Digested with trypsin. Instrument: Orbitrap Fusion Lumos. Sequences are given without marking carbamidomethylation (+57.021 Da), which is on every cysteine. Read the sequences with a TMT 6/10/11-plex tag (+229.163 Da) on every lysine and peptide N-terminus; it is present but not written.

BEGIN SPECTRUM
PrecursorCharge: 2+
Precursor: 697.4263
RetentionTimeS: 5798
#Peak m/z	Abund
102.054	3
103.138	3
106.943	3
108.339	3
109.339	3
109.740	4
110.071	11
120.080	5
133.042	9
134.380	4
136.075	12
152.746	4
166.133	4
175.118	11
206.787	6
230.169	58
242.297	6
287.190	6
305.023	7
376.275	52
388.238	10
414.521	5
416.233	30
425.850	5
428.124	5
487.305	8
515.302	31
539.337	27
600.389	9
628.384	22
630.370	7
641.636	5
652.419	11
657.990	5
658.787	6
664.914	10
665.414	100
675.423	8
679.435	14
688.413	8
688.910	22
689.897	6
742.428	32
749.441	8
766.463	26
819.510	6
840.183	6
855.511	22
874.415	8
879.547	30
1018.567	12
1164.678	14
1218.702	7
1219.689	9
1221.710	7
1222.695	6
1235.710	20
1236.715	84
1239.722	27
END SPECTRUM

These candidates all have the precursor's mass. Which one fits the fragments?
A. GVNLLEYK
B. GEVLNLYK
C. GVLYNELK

The peptide is GEVLNLYK (B).

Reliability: very high
Peak assignments:
m/z 102.054: immonium E
m/z 136.075: immonium Y
m/z 230.169: intact tag
m/z 287.190: b1
m/z 376.275: y1
m/z 388.238: a2
m/z 416.233: b2
m/z 487.305: a3
m/z 515.302: b3
m/z 539.337: y2
m/z 600.389: a4
m/z 628.384: b4
m/z 652.419: y3
m/z 688.413: precursor-H2O^2
m/z 688.910: precursor-NH3^2
m/z 742.428: b5
m/z 749.441: y4-NH3
m/z 766.463: y4
m/z 855.511: b6
m/z 879.547: y5
m/z 1018.567: b7